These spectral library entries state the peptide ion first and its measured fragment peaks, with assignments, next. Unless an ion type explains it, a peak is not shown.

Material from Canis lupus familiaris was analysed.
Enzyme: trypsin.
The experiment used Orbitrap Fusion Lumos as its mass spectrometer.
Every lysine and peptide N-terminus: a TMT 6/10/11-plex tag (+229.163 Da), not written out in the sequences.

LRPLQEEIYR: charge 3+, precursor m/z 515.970
112.086 9 immonium R-NH3
136.075 42 immonium Y
158.092 23 y1-NH3
175.118 64 y1
183.149 8 int(PL-CO)
211.144 6 int(PL)
230.169 50 cleaved tag
321.155 19 y2-NH3
338.181 14 y2
343.253 15 b1
419.278 9 b5²⁺
451.264 17 y3
482.326 100 b2-NH3
579.379 18 b3-NH3
580.306 24 y4
692.464 17 b4-NH3
709.348 30 y5
819.396 9 y6-H2O
820.380 29 y6-NH3
820.520 7 b5-NH3
837.405 24 y6
966.589 25 b6
1047.540 34 y8
1067.636 58 a7
1095.632 96 b7
1180.719 13 a8
1208.717 24 b8
1371.776 14 b9
Match confidence: firm

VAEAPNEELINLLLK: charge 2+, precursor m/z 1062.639
228.134 5 int(IN)
230.170 100 cleaved tag
301.244 26 a1
329.238 42 b1
341.145 10 int(PNE)
341.220 7 int(LIN)
372.281 8 a2
376.276 49 y1
400.275 35 b2
470.188 17 int(PNEE)
489.360 31 y2
501.323 16 a3
529.318 78 b3
572.362 12 a4
583.273 6 int(PNEEL)
600.356 53 b4
602.445 26 y3
715.530 14 y4
829.572 20 y5
940.493 18 b7
942.655 13 y6
1069.536 31 b8
1182.624 15 b9
1295.704 6 b10
1409.744 7 b11
1524.922 9 y11
Match confidence: firm

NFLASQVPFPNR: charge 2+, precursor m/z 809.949
169.133 13 int(VP-CO)
175.119 32 y1
197.128 14 int(VP)
212.102 18 int(PN)
217.133 11 int(PF-CO)
230.170 100 cleaved tag
245.128 9 int(PF)
272.135 17 y2-NH3
316.218 22 a1
344.213 95 b1
369.188 100 y3-NH3
386.214 26 y3
463.287 42 a2
491.282 87 b2
516.258 10 y4-NH3
576.371 16 a3
604.366 70 b3
613.310 30 y5-NH3
630.336 88 y5
675.404 53 b4
729.405 24 y6
744.425 15 b5-H2O
762.436 39 b5
801.438 34 parent-NH3²⁺
857.465 10 y7
862.498 24 a6
872.483 28 b6-H2O
890.494 94 b6
944.496 46 y8
961.566 11 a7
989.563 69 b7
1015.533 71 y9
1128.616 47 y10
1233.680 10 b9
1275.687 45 y11
Match confidence: firm

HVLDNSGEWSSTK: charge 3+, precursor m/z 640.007
102.055 7 immonium E
110.071 13 immonium H
159.091 66 immonium W
230.170 100 cleaved tag
339.234 7 a1
347.709 19 b4²⁺
367.230 44 b1
376.277 63 y1
404.730 17 b5²⁺
438.305 8 a2
448.246 12 b6²⁺
459.315 8 y2-H2O
466.299 44 b2
467.753 9 b7-H2O²⁺
476.757 10 b7²⁺
477.325 46 y2
564.358 66 y3
579.383 21 b3
634.321 9 b9²⁺
651.390 94 y4
694.413 30 b4
808.455 25 b5
837.472 31 y5
895.484 11 b6
952.509 21 b7
1053.558 23 a8
1081.553 42 b8
1207.590 7 y9-NH3
Match confidence: firm

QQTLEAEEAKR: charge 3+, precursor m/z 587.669
102.055 8 immonium E
175.119 67 y1
201.086 10 int(EA)
230.170 100 cleaved tag
302.211 23 y3²⁺
330.233 10 a1
358.229 49 b1
466.772 65 y6²⁺
486.287 25 b2
558.346 11 int(EAK)
581.666 14 parent-H2O³⁺
581.995 38 parent-NH3³⁺
693.877 19 y10-NH3²⁺
700.421 37 b4
715.431 20 y4-NH3
732.455 35 y4
801.471 17 a5
829.463 51 b5
900.500 19 b6
932.540 19 y6
1001.547 16 a7
1029.538 30 b7
1174.673 13 y8
1403.774 36 y10
Match confidence: firm